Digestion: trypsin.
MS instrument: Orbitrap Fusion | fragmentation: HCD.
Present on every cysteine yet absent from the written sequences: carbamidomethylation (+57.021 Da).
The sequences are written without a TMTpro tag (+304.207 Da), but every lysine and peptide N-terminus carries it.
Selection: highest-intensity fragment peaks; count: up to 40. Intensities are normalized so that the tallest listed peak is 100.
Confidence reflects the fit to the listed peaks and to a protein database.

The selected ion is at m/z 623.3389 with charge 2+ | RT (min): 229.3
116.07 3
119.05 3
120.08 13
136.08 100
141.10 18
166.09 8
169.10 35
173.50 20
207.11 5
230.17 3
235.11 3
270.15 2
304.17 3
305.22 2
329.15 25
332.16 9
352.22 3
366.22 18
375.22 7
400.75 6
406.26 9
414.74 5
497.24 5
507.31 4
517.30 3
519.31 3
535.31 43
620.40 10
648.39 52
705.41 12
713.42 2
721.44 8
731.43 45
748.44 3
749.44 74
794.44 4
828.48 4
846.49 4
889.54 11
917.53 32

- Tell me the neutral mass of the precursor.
  It is 1244.663 Da, since (m/z − 1.00728) × 2 gives that value.

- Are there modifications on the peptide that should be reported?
  The answer is no.

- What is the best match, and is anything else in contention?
  TELTPAYF (prob. 0.99)

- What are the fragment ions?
  136.08 → imm(Y)
749.44 → b4
648.39 → b3
731.43 → b4-H2O
535.31 → b2
169.10 → PA internal
917.53 → b6
329.15 → y2
141.10 → PA-CO internal
120.08 → imm(F)
889.54 → a6
620.40 → a3
406.26 → b1
332.16 → PAY internal
721.44 → a4
166.09 → y1
497.24 → y4
207.11 → AY-CO internal
846.49 → b5
507.31 → a2
828.48 → b5-H2O
517.30 → b2-H2O
235.11 → AY internal
270.15 → TPA internal
305.22 → intact tag

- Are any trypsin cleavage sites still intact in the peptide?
  No site was missed.

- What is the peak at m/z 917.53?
  The peak at m/z 917.53 is the ion b6, which here means the first 6 residues (TELTPA), charge 1+.

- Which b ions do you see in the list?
  b1, b2, b3, b4, b5 and b6.

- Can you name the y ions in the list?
  y1, y2 and y4.